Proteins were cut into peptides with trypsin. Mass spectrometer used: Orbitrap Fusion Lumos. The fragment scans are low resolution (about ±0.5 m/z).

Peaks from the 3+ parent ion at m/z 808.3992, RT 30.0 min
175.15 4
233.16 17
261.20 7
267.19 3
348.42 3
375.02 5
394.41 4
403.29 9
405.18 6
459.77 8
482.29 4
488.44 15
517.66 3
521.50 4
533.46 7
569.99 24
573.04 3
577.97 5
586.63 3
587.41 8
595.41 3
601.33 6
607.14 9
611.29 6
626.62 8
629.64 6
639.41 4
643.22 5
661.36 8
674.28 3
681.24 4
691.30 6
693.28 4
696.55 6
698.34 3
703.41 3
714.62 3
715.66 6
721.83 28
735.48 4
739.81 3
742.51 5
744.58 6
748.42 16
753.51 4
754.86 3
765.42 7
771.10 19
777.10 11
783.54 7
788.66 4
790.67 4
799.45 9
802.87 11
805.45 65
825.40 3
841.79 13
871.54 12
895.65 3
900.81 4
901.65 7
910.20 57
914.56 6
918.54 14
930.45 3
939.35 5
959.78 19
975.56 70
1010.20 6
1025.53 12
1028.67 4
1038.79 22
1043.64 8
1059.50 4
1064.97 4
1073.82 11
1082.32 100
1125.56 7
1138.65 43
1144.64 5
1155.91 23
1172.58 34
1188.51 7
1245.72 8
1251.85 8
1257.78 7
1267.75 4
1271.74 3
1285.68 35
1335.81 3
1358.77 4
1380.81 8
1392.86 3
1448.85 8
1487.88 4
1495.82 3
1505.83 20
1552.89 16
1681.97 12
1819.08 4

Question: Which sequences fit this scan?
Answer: LFSGTVHEGDELYGIGSQKTER [0.99]

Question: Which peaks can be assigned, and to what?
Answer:
175.15 y1
533.46 y4
267.19 y4(2+)
661.36 y5
748.42 y6
805.45 y7
403.29 y7(2+)
918.54 y8
459.77 y8(2+)
975.56 y9
488.44 y9(2+)
1138.65 y10
569.99 y10(2+)
1251.85 y11
626.62 y11(2+)
1380.81 y12
1495.82 y13
1552.89 y14
777.10 y14(2+)
1681.97 y15
841.79 y15(2+)
910.20 y16(2+)
607.14 y16(3+)
959.78 y17(2+)
1038.79 y19(2+)
1082.32 y20(2+)
721.83 y20(3+)
1155.91 y21(2+)
771.10 y21(3+)
261.20 b2
742.51 b7
871.54 b8
1043.64 b10
1172.58 b11
1285.68 b12
1448.85 b13
1505.83 b14
753.51 b14(2+)
1025.53 b10-H2O
1267.75 b12-H2O
233.16 a2